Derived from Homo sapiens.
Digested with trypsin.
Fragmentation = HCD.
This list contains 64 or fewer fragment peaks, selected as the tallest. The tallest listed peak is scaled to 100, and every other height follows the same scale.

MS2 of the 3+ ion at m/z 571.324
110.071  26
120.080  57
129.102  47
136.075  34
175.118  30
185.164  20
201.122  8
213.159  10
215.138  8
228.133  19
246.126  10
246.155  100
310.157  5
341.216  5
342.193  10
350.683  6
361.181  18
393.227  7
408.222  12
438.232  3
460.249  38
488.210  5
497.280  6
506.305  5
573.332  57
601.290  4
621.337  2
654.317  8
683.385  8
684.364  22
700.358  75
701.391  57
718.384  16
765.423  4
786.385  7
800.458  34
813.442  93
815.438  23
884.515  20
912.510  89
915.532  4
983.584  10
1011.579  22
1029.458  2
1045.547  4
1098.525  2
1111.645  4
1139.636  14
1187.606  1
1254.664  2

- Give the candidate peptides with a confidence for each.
  VIERSDIVVQIVDAR
Probability: 99%

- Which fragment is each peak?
  - y_1, 175.118
- a_2, 185.164
- b_2, 213.159
- int. VQ, 228.133
- y_2, 246.155
- int. VQI, 341.216
- y_6-18^2, 342.193
- b_6^2, 350.683
- y_3, 361.181
- y_4, 460.249
- int. ERSD, 488.210
- y_5, 573.332
- y_6-18, 683.385
- y_6-17, 684.364
- b_6, 700.358
- y_6, 701.391
- y_7, 800.458
- b_7, 813.442
- a_8, 884.515
- b_8, 912.510
- a_9, 983.584
- b_9, 1011.579
- a_10, 1111.645
- b_10, 1139.636

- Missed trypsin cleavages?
  The peptide has 1, after R4.